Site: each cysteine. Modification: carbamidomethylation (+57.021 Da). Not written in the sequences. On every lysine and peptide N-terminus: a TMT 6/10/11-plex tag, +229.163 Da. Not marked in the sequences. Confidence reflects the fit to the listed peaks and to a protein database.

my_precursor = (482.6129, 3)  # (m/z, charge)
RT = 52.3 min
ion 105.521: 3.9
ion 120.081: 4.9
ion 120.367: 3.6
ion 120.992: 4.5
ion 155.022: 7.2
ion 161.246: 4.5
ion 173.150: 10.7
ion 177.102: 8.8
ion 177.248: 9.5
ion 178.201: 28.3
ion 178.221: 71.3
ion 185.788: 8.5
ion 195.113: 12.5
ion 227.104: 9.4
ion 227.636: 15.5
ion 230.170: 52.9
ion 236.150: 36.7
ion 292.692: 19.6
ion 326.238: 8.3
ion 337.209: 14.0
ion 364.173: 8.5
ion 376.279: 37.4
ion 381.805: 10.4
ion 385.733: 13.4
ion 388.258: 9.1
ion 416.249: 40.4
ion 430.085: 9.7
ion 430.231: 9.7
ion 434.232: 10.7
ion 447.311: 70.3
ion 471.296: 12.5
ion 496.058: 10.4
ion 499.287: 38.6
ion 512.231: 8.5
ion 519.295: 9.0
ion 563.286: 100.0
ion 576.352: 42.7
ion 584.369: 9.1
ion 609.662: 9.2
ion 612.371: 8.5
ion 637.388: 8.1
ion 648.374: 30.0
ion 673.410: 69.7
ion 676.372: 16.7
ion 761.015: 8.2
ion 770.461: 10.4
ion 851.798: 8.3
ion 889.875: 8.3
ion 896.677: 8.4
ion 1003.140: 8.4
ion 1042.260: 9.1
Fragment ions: 376.279 is y(1) +K; 447.311 is y(2) +A; 576.352 is y(3) +E; 673.410 is y(4) +P; 337.209 is y(4)++; 770.461 is y(5) +P; 385.733 is y(5)++; 416.249 is b(1) +W; 563.286 is b(2) +M(+15.99); 676.372 is b(3) +I; 499.287 is b(2)-CH4SO; 612.371 is b(3)-CH4SO; 388.258 is a(1); 648.374 is a(3); 195.113 is internal PP; 227.104 is internal PE; 230.170 is cleaved tag
First choice: WM(+15.99)IPPEAK (99%)
PTMs: oxidation on M2; Precursor mass error: +1.0 ppm; Explained intensity: 58%; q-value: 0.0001; Species: Mus musculus; Precursor neutral mass: 1444.817 Da; Order not fixed by the main ion series: none

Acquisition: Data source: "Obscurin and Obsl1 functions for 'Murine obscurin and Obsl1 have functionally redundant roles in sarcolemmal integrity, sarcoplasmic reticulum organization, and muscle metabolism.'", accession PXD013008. This sample is of Mus musculus origin. Sample conditions: run type: fraction series; material: tibialis anterior muscle. Protease used: trypsin. Spectra from LTQ Orbitrap Elite, fragmentation method HCD.